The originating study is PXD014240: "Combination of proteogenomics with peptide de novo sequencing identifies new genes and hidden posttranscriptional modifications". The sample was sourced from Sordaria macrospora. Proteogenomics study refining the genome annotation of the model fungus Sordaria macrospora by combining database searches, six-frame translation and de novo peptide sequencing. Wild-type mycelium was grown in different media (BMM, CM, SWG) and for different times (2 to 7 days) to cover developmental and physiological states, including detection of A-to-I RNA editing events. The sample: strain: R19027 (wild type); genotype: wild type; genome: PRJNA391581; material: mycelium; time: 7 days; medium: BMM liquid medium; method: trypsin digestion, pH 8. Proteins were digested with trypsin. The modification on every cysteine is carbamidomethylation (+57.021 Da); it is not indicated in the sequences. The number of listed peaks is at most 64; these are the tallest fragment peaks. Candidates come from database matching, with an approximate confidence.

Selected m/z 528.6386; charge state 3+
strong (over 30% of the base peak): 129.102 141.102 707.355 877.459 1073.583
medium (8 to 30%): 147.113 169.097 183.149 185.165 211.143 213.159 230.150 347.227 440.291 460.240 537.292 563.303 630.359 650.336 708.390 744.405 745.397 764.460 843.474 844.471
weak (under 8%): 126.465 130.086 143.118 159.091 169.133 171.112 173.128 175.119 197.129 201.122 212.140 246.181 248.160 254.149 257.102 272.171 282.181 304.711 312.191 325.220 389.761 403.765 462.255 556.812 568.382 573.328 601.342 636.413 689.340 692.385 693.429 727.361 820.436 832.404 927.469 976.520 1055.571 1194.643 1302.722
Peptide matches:
1. APLTKPVGLGSTDTVK	99%
Elemental formula: C70H122N18O23
Calculated monoisotopic mass: 1582.8930 Da
Precursor error: +0.6 ppm
Intensity explained: 72%
Bond coverage: 14 of 15
Protein match: Ribophorin II C-terminal domain-containing protein (SMACR_02943, A0A8S8ZYU3)
Stretches of unproven order: A1-P2
Peaks accounted for: y11 (1073.58), y7 (707.36), y1-H2O (129.10), a2 (141.10), y9 (877.46), PL-CO internal (183.15), b2 (169.10), TK internal (230.15), y6 (650.34), y1 (147.11), PL internal (211.14), y3 (347.23), y5 (563.30), y11^2 (537.29), b8 (764.46), PV-CO internal (169.13), GL-CO internal (143.12), PV internal (197.13), y1-NH3 (130.09), y13 (1302.72), y10 (976.52), y8 (820.44), y7-H2O (689.34), y12^2 (601.34), y11-H2O (1055.57), TK-H2O internal (212.14), PVG internal (254.15), PLT internal (312.19), GL internal (171.11), TV-CO internal (173.13), TV internal (201.12), y2 (246.18), b3 (282.18), y4 (462.26)